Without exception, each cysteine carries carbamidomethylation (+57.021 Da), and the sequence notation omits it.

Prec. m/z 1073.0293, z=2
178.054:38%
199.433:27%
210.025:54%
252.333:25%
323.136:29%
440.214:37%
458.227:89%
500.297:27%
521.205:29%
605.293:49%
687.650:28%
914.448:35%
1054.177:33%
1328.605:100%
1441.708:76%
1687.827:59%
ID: DDKVFVIGEEVGQYQGAYK, highly likely, 90%
Modified residues: none; Monoisotopic mass: 2144.0426 Da; Precursor error: +0.7 ppm; Bond coverage: 5 of 18; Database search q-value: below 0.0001; Source protein: Pyruvate dehydrogenase E1 component subunit beta (LtaPh_2518000, A0A640KP99); Position in protein: 42-60; Taxon: Leishmania tarentolae; Observed mass: 2144.044 Da
Labelled peaks:
| m/z | ion |
|---|---|
| 914.448 | y8 |
| 1328.605 | y12 |
| 1441.708 | y13 |
| 1687.827 | y15 |
| 458.227 | b4 |
| 605.293 | b5 |
| 440.214 | b4-18 |

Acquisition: Organisms in this study: Leishmania tarentolae and Trypanosoma cruzi cruzi. For digestion, trypsin was used. Mass spectrometer: Q Exactive.